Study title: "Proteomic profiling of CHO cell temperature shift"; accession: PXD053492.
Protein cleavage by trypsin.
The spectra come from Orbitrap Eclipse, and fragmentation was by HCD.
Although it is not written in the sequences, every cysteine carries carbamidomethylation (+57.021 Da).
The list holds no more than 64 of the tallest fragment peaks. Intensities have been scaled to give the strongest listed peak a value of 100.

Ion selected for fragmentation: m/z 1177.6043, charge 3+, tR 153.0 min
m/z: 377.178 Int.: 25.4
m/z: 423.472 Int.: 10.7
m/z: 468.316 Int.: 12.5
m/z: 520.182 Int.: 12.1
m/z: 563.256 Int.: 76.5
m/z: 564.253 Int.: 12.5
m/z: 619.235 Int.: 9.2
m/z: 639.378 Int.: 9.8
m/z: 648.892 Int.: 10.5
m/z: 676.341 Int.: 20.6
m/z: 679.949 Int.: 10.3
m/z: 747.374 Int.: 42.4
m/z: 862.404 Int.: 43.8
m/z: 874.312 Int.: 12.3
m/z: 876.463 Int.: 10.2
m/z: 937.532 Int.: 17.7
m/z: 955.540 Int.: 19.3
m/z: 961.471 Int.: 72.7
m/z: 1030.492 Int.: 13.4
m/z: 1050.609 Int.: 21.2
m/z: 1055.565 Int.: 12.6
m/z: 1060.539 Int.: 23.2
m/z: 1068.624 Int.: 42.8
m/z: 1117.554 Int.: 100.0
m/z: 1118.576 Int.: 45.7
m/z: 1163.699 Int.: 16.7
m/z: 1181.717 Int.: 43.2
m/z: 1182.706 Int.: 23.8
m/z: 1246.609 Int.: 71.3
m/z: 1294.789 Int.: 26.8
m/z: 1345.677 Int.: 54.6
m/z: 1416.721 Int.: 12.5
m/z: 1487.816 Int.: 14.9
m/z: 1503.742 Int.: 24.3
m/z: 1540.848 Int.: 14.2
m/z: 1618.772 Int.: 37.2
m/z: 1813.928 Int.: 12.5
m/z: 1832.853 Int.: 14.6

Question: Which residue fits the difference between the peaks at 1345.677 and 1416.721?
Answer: Here the gap is 71.044, a match for alanine (A) with its residue mass of 71.037.

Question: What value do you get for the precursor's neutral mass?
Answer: M = (m/z − 1.00728) × 3 = 3529.791 Da.

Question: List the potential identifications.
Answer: LGLALGTESLLLLMDSADVDSAVEGVVDAIWSDR, probability 99%

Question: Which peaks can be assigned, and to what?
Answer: {"377.178": "y3", "468.316": "b5", "563.256": "y4", "676.341": "y5", "747.374": "y6", "862.404": "y7", "937.532": "b10-18", "955.540": "b10", "961.471": "y8", "1050.609": "b11-18", "1060.539": "y9", "1068.624": "b11", "1117.554": "y10", "1163.699": "b12-18", "1181.717": "b12", "1246.609": "y11", "1294.789": "b13", "1345.677": "y12", "1416.721": "y13", "1503.742": "y14", "1540.848": "b15", "1618.772": "y15", "1813.928": "b18", "1832.853": "y17"}

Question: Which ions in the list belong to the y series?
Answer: y3, y4, y5, y6, y7, y8, y9, y10, y11, y12, y13, y14, y15 and y17.